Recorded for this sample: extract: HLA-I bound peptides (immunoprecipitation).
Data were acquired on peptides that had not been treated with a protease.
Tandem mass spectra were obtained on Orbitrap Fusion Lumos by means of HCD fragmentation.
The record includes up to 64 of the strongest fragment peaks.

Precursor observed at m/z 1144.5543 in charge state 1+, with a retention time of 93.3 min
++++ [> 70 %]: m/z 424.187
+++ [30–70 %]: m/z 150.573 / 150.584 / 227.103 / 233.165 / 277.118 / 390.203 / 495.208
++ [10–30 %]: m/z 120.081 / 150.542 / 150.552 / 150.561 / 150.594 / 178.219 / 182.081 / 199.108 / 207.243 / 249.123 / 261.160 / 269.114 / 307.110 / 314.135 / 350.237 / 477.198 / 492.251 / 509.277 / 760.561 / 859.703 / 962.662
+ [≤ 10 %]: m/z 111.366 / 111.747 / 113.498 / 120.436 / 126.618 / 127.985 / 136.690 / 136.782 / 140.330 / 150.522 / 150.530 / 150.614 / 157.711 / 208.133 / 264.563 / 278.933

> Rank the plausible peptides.
- FEFIIPESY (confident)

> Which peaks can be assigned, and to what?
120.08	Imm-F
182.08	y1
249.12	a2
269.11	y2
277.12	b2
314.14	int. PES
390.20	int. EFI
424.19	b3
477.20	y4-H2O
495.21	y4

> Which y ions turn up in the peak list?
y1, y2 and y4.

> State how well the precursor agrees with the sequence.
The calculated m/z is 1144.5561, so the error is -1.6 ppm.

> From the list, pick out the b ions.
b2 and b3.

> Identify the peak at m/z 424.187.
The annotation at m/z 424.187 is b3, which stands for the first 3 residues (FEF), charge 1+.